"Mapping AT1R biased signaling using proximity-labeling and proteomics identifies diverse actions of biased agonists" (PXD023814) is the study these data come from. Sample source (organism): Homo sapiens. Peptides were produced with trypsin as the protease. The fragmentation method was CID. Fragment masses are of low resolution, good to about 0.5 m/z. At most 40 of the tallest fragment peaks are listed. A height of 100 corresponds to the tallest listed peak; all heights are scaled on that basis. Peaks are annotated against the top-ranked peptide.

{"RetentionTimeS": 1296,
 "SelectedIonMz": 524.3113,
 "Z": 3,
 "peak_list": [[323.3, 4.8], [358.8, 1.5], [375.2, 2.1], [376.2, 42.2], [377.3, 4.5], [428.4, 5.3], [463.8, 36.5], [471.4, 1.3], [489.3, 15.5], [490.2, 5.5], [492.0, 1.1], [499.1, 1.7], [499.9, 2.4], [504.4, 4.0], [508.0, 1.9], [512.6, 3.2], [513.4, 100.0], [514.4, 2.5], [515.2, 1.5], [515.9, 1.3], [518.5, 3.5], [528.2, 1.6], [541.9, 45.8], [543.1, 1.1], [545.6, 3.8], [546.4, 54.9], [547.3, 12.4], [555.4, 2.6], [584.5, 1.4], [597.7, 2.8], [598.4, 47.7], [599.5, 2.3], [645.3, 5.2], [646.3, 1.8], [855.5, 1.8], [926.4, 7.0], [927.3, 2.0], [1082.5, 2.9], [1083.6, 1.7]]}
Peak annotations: 376.2 y1; 489.3 y2; 546.4 y3; 645.3 y4; 323.3 y4++; 555.4 b3; 926.4 b7; 463.8 b7++; 513.4 b8++; 1082.5 b9; 541.9 b9++; 598.4 b10++; 499.9 y8-H2O++; 504.4 b8-H2O++; 518.5 parent-H2O+++; 377.3 y1 isotope; 490.2 y2 isotope; 547.3 y3 isotope; 646.3 y4 isotope; 927.3 b7 isotope; 1083.6 b9 isotope
Proposed sequence: [+229.1629]-EPVGQDAVGLK[+229.1629] [high, 99%]
Calculated mass: 1569.9132 Da
Mass error: -0.7 ppm
Bond coverage: 5 of 10
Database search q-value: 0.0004
Protein: Neurogenic locus notch homolog protein 2 (NOTCH2, Q04721)
Order not fixed by the main ion series: E1-V3, G4-A7